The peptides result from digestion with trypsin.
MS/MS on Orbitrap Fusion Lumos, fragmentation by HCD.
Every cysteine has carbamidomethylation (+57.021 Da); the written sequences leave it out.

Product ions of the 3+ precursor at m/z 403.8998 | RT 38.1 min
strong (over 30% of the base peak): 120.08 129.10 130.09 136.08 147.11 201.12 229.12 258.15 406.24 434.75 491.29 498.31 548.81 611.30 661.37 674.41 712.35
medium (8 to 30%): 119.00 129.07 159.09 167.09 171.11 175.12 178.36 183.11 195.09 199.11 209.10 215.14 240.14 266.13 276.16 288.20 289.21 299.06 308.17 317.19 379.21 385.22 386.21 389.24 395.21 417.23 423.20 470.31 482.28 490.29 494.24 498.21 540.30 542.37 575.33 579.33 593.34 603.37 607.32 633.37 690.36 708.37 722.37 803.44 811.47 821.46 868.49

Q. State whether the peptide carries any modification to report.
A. No, none.

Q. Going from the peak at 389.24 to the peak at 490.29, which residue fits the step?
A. gap=101.05; residue=threonine (T); residue mass=101.05

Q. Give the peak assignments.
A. 129.10 = y1-18 | 130.09 = y1-17 | 147.11 = y1 | 167.09 = int GH-28 | 171.11 = int LG | 195.09 = int GH | 201.12 = a2 | 209.10 = int HA | 215.14 = int LT | 229.12 = b2 | 258.15 = y2-18 | 266.13 = int GHA | 276.16 = y2 | 308.17 = int LGH | 379.21 = int LGHA | 389.24 = y3 | 406.24 = y7(2+) | 423.20 = int DLGH | 434.75 = y8(2+) | 482.28 = y9-18(2+) | 490.29 = y4 | 491.29 = y9(2+) | 540.30 = y10-17(2+) | 548.81 = y10(2+) | 579.33 = a6 | 603.37 = y5 | 607.32 = b6 | 674.41 = y6 | 803.44 = b8-18 | 811.47 = y7 | 821.46 = b8 | 868.49 = y8

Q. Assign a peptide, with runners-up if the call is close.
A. LDLGHALTLEK - confident

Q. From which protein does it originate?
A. Probable enoyl-CoA hydratase 1, peroxisomal (ECHIA, Q6NL24), residues 221 to 231; the same sequence is also encoded elsewhere (other genes: 2).

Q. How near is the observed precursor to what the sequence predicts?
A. With a calculated m/z of 403.8994, the error comes to +0.9 ppm.

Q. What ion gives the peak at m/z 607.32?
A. The signal at m/z 607.32 corresponds to b6, namely the first 6 residues (LDLGHA), charge 1+.